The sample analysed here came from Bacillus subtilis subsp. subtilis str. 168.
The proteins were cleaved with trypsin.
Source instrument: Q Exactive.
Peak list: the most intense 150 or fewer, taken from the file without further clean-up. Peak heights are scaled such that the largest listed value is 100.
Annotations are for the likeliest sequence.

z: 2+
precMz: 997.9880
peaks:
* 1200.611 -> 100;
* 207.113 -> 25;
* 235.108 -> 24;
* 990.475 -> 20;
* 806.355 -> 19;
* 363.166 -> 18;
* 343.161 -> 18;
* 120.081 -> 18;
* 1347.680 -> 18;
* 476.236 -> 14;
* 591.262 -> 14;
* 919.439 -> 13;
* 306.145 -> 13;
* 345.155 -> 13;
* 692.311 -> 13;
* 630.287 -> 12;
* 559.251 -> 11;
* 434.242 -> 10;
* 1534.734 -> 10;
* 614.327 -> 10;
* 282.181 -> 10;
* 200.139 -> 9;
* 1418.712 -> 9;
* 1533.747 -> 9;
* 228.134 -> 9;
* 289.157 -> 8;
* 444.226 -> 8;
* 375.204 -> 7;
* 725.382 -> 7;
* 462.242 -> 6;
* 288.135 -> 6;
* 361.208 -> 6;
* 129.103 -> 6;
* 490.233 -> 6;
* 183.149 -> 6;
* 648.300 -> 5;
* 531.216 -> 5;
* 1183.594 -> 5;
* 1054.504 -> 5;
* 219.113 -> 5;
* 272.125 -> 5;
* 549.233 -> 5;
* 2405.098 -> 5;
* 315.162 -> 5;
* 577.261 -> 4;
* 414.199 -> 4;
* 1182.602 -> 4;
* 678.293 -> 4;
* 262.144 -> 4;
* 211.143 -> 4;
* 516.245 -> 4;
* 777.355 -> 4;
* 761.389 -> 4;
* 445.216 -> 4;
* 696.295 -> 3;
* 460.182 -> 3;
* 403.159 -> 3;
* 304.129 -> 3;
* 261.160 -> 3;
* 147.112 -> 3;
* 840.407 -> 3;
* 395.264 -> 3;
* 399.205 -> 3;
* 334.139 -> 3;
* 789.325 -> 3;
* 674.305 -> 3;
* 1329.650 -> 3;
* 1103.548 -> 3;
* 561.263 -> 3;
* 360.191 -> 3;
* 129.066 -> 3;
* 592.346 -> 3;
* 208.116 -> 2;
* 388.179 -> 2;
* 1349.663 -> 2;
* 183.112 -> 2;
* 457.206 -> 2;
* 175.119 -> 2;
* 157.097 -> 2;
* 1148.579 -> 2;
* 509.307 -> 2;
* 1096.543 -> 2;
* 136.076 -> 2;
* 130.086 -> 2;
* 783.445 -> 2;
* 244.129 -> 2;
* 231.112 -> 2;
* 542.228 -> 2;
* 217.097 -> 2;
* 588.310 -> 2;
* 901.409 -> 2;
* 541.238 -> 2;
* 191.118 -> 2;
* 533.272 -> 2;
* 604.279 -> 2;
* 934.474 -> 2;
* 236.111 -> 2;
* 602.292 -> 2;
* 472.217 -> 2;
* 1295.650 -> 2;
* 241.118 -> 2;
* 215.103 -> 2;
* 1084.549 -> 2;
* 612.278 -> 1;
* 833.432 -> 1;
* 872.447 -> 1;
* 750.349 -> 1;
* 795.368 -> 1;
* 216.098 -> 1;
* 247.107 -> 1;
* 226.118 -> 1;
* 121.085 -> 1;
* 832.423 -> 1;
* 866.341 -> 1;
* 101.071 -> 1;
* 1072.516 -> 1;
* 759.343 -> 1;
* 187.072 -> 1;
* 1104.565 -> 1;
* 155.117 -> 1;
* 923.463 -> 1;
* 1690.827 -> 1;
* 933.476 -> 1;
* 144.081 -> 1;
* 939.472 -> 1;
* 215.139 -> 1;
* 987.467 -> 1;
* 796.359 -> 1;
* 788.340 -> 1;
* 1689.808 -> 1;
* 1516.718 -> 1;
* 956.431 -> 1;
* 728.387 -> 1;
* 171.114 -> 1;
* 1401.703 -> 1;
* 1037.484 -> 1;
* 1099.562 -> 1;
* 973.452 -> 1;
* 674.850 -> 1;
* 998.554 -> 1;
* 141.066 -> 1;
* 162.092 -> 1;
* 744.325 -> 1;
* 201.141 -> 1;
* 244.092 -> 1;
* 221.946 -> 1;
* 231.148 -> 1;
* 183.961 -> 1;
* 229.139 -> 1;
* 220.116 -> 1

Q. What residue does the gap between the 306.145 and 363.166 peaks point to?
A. The two peaks differ by 57.021; this matches glycine (G), residue mass 57.021.

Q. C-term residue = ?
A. Lysine (K).

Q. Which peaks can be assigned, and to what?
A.
| m/z | ion |
|---|---|
| 101.071 | internal AG-CO |
| 120.081 | immonium F |
| 121.085 | immonium F M+1 |
| 129.066 | internal AG |
| 129.103 | y(1)-H2O |
| 130.086 | y(1)-NH3 |
| 147.112 | y(1) |
| 157.097 | internal GV |
| 183.149 | internal PI-CO |
| 187.072 | internal DA |
| 191.118 | internal FA-CO |
| 200.139 | internal LN-CO |
| 201.141 | internal LN-CO M+1 |
| 207.113 | a(2) |
| 208.116 | a(2) M+1 |
| 211.143 | internal PI |
| 215.103 | internal VD |
| 216.098 | internal NT |
| 217.097 | b(2)-H2O |
| 219.113 | internal FA |
| 220.116 | internal FA M+1 |
| 228.134 | internal LN |
| 229.139 | internal LN M+1 |
| 235.108 | b(2) |
| 236.111 | b(2) M+1 |
| 244.129 | y(2)-H2O |
| 262.144 | y(2) |
| 272.125 | internal GVD |
| 282.181 | internal PIA |
| 288.135 | b(3)-H2O |
| 306.145 | b(3) |
| 334.139 | internal DAF |
| 343.161 | internal AGVD |
| 345.155 | b(4)-H2O |
| 361.208 | y(3) |
| 363.166 | b(4) |
| 375.204 | internal FAGV |
| 395.264 | internal PIAL |
| 444.226 | b(5)-H2O |
| 476.236 | y(4) |
| 509.307 | internal PIALN |
| 559.251 | b(6)-H2O |
| 577.261 | b(6) |
| 591.262 | y(5) |
| 630.287 | b(7)-H2O |
| 648.300 | b(7) |
| 674.305 | y(6)-H2O |
| 692.311 | y(6) |
| 777.355 | b(8)-H2O |
| 788.340 | y(7)-H2O |
| 789.325 | y(7)-NH3 |
| 795.368 | b(8) |
| 806.355 | y(7) |
| 919.439 | y(8) |
| 973.452 | y(9)-NH3 |
| 990.475 | y(9) |
| 1103.548 | y(10) |
| 1182.602 | y(11)-H2O |
| 1183.594 | y(11)-NH3 |
| 1200.611 | y(11) |
| 1347.680 | y(12) |
| 1401.703 | y(13)-NH3 |
| 1418.712 | y(13) |
| 1516.718 | y(14)-NH3 |
| 1533.747 | y(14) |

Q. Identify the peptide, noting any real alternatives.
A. SFAGVDAFPIALNTN[+0.9840]DVDK
Posterior probability: 99%